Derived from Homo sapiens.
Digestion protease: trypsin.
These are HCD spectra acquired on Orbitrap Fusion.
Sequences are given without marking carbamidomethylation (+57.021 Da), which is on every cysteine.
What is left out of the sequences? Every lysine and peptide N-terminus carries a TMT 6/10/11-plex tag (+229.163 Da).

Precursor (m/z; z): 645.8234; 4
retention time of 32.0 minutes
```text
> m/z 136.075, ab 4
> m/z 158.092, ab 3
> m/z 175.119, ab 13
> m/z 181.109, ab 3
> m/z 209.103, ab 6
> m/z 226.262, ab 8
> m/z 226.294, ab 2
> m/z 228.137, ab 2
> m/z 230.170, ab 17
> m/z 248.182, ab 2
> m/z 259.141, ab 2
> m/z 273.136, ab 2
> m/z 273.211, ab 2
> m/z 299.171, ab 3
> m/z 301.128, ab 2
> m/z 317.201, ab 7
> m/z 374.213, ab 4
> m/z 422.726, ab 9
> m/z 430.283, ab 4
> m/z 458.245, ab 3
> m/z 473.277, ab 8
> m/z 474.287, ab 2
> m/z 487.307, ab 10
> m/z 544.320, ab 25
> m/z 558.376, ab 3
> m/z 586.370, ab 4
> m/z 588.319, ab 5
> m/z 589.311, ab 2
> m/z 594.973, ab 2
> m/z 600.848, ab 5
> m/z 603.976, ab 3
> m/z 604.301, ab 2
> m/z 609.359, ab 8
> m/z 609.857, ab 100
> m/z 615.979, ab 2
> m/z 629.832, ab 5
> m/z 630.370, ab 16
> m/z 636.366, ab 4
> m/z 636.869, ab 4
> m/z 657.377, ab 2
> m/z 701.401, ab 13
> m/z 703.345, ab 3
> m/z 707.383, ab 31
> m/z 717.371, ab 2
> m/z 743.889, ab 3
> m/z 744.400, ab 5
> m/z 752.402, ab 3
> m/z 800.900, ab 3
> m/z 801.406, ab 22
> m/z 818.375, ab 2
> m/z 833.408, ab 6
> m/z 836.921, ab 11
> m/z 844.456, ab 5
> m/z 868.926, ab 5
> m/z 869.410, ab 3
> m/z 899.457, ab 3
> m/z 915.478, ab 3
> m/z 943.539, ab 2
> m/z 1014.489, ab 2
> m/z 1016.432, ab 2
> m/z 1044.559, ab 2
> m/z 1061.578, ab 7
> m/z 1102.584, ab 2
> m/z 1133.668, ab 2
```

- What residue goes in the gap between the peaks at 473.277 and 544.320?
  Difference 71.043, in line with alanine (A) (residue mass 71.037).

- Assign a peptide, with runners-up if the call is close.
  {"SLGVDM(ox)DDKDDAHYAVQAR": "firm"}

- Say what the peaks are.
  175.119: y1 | 374.213: y3 | 473.277: y4 | 544.320: y5 | 707.383: y6 | 844.456: y7 | 422.726: y7(2+) | 915.478: y8 | 458.245: y8(2+) | 317.201: b1 | 430.283: b2 | 487.307: b3 | 586.370: b4 | 701.401: b5 | 833.408: b11(2+) | 868.926: b12(2+) | 703.345: b15(3+) | 158.092: y1-NH3 | 800.900: y12-NH3(2+) | 1014.489: b8-CH4SO | 558.376: a4 | 299.171: AVQ internal | 588.319: DDK internal | 136.075: imm Y | 230.170: tag ion

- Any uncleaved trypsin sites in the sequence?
  Missed cleavage count: 1; located after K9.

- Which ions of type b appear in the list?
  b1, b2, b3, b4, b5, b11, b12 and b15.

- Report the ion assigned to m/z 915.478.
  The annotation at m/z 915.478 is y8, which stands for the last 8 residues (AHYAVQAR), charge 1+.

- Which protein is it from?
  GTP-binding protein 4 (GTPBP4, Q9BZE4), residues 526 to 544.